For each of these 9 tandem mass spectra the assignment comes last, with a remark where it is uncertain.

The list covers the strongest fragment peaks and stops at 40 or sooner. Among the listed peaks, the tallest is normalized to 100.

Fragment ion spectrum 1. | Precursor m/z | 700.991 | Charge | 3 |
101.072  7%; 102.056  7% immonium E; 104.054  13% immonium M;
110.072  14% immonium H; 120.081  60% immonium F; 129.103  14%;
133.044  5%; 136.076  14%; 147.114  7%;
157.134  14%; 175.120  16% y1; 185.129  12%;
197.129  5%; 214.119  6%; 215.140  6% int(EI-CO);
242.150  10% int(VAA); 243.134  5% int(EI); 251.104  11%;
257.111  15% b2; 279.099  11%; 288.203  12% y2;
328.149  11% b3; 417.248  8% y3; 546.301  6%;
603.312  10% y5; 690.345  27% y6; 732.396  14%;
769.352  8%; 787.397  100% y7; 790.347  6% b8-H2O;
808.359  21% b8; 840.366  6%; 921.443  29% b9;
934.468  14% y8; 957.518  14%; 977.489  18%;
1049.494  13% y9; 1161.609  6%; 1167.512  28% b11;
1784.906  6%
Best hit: (fo)-EVAAGHTNIMDFPSADEIR (prob. 90%)
Mods: formylation on the N-terminus; Bonds covered: 12 of 18; Residues the ladder does not order: E1-V2, A4-N8, A15-D16

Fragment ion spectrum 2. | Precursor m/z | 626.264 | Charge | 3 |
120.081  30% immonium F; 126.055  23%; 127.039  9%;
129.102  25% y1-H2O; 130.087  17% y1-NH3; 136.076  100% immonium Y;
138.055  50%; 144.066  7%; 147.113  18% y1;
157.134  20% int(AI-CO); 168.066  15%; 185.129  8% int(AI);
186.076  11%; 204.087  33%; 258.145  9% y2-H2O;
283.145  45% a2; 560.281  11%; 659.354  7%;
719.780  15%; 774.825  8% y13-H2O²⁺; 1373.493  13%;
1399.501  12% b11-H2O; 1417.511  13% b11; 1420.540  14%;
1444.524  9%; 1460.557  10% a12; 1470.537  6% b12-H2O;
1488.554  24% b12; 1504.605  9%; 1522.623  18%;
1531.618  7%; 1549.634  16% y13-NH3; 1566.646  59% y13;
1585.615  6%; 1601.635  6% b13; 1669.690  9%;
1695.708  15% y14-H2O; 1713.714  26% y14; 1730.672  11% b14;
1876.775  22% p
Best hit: YFSGHENEQWTAIEK, carrying a calcium ion in place of two protons (+37.947 Da) at an undetermined site (prob. 40%); anything else (prob. 60%)

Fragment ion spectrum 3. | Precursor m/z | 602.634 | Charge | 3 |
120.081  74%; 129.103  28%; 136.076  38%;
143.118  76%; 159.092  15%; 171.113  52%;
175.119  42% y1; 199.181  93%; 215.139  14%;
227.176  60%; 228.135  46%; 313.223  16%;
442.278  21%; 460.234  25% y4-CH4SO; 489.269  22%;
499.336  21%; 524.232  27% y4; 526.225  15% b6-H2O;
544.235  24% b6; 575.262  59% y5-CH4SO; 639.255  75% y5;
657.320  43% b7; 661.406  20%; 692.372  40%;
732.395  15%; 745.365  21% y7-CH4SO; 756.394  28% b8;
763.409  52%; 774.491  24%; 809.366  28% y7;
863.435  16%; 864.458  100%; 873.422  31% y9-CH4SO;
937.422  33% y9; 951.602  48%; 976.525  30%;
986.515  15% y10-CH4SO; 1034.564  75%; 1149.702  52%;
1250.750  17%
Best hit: TGDAAQIVIGAGIN(deam)M(ox)AMR (prob. 50%); TGDAAQIVIGAGIN(deam)MAM(ox)R (prob. 40%)

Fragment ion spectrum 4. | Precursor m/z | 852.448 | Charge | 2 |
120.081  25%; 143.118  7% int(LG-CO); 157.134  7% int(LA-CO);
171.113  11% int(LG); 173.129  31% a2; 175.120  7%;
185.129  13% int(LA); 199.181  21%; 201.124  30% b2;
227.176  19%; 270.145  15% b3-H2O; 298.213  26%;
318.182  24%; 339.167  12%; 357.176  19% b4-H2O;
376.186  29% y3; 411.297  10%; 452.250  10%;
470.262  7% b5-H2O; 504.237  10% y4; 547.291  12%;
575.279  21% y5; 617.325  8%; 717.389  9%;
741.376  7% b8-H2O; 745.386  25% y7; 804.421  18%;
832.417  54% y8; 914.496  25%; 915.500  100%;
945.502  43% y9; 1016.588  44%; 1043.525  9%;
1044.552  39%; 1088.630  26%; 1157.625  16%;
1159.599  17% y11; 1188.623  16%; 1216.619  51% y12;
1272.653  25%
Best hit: SLSSLGDVISGLAQNS(fo)K (prob. 85%); anything else (prob. 15%)
Mods: formylation on S16; Bonds covered: 9 of 16; Residues the ladder does not order: S1-L2, S3-L5, D7-V8, G11-L12, N15-K17

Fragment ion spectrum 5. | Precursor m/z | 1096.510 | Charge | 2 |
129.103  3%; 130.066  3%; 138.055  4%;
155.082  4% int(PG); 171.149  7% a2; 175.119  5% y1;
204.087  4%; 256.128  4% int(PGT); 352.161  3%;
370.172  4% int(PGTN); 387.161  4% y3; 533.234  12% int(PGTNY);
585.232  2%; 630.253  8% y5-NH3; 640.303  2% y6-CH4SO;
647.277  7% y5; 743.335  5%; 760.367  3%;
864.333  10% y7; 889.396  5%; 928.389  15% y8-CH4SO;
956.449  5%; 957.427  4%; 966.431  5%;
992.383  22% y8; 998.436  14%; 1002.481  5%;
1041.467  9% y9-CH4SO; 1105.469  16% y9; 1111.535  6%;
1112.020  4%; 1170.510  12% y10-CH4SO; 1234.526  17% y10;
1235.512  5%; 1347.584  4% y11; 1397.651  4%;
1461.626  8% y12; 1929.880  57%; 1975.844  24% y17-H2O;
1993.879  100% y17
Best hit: VVPGTNYNLEIQC(cam)GM(ox)ID(-h2o)DR (prob. 45%); VVPGTNYNLEIQC(cam)GM(ox)IDD(-h2o)R (prob. 45%)

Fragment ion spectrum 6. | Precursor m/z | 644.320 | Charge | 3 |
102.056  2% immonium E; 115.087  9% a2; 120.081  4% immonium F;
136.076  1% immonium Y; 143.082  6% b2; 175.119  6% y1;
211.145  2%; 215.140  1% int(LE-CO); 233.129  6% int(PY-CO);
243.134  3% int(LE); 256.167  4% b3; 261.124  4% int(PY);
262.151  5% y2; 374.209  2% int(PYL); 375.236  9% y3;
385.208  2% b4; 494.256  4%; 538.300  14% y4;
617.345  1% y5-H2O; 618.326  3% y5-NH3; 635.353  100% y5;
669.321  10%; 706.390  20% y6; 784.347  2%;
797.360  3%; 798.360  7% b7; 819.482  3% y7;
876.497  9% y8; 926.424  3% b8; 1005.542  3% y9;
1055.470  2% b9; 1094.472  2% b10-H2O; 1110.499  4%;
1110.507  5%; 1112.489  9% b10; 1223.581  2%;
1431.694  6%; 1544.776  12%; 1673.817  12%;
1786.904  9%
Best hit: AALELFEQEGLAPYLSR + an aluminium ion in place of three protons (+23.958 Da) (site open) (prob. 90%)

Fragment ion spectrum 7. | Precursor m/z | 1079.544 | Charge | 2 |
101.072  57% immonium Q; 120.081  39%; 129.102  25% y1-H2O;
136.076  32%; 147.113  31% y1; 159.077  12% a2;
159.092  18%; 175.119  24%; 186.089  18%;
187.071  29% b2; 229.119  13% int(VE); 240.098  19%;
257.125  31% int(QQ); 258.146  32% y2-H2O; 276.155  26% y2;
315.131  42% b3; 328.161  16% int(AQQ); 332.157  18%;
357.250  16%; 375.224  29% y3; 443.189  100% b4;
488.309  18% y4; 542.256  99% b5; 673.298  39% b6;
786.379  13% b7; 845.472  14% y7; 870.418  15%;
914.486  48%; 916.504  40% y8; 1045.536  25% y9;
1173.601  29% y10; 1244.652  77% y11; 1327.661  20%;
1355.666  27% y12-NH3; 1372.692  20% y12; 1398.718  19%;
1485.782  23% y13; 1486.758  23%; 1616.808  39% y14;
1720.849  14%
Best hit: N(deam)AQQVMLQAQEATQQLVEK (prob. 80%); NAQ(deam)QVMLQAQEATQQLVEK (prob. 15%)

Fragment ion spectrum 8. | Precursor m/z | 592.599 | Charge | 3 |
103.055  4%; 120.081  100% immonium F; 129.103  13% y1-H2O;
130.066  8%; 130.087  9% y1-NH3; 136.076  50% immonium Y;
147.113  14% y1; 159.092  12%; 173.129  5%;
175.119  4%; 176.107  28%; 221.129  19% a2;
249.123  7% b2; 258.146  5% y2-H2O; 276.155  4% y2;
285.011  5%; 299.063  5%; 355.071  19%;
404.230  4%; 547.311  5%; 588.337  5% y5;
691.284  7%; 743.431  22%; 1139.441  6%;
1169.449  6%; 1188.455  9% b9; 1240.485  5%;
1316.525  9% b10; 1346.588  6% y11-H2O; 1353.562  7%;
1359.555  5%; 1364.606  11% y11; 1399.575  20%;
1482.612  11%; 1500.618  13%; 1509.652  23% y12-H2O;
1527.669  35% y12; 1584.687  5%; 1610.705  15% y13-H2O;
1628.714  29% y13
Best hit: FTYAEIYFDQAIEK, carrying a calcium ion in place of two protons (+37.947 Da) at an undetermined site (prob. 90%)

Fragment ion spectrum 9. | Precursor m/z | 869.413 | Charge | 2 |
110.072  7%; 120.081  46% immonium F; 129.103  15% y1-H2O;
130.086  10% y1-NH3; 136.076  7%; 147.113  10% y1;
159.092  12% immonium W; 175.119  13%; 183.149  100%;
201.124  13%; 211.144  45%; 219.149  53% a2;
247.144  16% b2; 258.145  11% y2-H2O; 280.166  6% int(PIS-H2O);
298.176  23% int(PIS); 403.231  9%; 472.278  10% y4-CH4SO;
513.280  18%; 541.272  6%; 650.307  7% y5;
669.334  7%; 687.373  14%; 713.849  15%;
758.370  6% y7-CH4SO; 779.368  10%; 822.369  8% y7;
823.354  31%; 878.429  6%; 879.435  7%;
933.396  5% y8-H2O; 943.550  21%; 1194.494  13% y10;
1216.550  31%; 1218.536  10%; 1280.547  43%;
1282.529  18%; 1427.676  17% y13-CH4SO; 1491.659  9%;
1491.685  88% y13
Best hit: FVPISGWQ(deam)GDNM(ox)IEK (prob. 40%); FVPISGWQGDN(deam)M(ox)IEK (prob. 20%); anything else (prob. 40%)

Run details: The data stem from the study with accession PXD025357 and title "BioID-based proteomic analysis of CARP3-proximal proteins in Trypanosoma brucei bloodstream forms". The sample under study is from Trypanosoma brucei. The study asks which proteins lie close to the flagellar tip protein CARP3, which is needed for social motility and tsetse fly salivary gland colonization in Trypanosoma brucei. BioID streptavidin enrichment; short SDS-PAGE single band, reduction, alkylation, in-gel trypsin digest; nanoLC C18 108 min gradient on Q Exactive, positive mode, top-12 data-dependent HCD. The proteins underwent trypsin digestion. Note that the instrument was Q Exactive. Multiply charged fragments may be listed at their singly charged m/z, since the data were charge-deconvoluted.